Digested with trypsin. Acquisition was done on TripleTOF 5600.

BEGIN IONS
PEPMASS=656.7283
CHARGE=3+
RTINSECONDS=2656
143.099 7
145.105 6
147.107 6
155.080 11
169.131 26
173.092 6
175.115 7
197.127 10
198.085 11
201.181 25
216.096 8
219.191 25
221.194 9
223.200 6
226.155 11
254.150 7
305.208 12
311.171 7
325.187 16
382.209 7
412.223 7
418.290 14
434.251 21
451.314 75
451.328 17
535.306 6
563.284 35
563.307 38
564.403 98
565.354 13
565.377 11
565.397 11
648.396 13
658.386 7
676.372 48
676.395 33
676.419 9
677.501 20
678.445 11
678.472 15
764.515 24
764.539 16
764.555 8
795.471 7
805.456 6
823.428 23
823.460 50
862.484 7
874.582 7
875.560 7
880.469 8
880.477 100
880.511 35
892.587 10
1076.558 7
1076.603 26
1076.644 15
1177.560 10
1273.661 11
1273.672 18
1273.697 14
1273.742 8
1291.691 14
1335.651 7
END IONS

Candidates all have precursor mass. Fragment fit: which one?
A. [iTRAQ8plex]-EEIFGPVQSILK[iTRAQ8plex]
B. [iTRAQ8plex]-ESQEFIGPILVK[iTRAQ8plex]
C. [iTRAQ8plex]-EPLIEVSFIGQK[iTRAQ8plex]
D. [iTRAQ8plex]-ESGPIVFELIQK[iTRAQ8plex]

Best fit: A
b and y ions with a match: 11 for A, 2 for B, 2 for C and 2 for D.

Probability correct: 0.99
Peak identities:
y1 +K[iTRAQ8plex]	451.314
y2 +L	564.403
y4 +SI	764.515
y5 +Q	892.587
b1 +[iTRAQ8plex]-E	434.251
b2 +E	563.307
b3 +I	676.372
b4 +F	823.460
b5 +G	880.469
b7 +PV	1076.603
b9 +QS	1291.691
y5-H2O	874.582
y5-NH3	875.560
b4-H2O	805.456
b9-H2O	1273.672
a2	535.306
a3	648.396
GP internal	155.080
PV internal	197.127
QS-H2O internal	198.085
QS internal	216.096
GPV internal	254.150
PVQ internal	325.187
GPVQ internal	382.209